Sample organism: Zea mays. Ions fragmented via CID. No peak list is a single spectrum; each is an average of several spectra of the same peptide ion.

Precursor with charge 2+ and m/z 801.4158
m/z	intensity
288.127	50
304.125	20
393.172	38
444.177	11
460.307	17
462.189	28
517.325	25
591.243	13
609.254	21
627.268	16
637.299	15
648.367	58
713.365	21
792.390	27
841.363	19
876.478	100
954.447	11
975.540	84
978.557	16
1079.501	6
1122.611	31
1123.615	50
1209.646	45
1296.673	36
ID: ASFSSFVDLMGLVTK (confident, 99%)
Mods: none
Formula: C73H116N16O22S
Intensity explained: 79%
Order not fixed by the main ion series: A1-F3, L12-K15
Identified fragments:
mz,ion
288.13,b3-H2O
393.17,b4
460.31,y4
462.19,b5-H2O
517.33,y5
609.25,b6-H2O
627.27,b6
648.37,y6
713.37,y13-H2O^2
841.36,b8
876.48,y8
954.45,b9
975.54,y9
1122.61,y10
1209.65,y11
1296.67,y12